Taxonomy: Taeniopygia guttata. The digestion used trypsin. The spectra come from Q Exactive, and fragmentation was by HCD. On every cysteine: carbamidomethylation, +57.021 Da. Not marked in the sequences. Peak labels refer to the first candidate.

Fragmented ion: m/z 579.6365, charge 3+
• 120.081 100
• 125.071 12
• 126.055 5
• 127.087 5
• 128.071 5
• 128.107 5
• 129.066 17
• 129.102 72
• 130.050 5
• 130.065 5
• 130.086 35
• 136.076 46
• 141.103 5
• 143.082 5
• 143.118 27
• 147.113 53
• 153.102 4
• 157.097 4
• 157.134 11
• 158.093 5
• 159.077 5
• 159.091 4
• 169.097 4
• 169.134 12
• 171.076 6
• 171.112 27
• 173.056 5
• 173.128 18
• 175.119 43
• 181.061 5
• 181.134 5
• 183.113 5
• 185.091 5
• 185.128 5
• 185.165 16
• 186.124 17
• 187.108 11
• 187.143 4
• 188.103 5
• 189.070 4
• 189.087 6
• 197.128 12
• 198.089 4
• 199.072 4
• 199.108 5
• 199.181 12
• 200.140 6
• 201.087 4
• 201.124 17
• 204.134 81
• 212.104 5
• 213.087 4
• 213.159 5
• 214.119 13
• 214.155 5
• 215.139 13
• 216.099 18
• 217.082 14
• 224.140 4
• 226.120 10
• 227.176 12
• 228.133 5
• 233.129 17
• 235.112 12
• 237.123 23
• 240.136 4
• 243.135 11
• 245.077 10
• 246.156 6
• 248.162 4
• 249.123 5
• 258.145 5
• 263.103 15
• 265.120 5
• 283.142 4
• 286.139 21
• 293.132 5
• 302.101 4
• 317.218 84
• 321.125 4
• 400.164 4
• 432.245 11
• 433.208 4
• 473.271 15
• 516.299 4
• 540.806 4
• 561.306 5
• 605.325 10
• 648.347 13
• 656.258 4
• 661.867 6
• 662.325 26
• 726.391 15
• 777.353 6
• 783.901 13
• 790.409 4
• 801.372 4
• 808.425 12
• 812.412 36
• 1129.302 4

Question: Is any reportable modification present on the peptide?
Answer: No, none.

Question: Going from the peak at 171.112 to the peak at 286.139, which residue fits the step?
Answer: Measured gap 115.027 versus residue mass 115.027: a match to aspartate (D).

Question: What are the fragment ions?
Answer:
136.076,imm. Y
143.118,a2
153.102,b2-H2O
158.093,y1-NH3
171.112,b2
175.119,y1
258.145,a3
286.139,b3
302.101,internal-GDE
540.806,y8²⁺
605.325,y9²⁺
648.347,y5
661.867,y10²⁺
726.391,y11²⁺
783.901,y12²⁺
812.412,y13²⁺

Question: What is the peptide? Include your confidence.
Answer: LGDELEYIRPNVYR
Confidence: 0.99
Other possibilities: none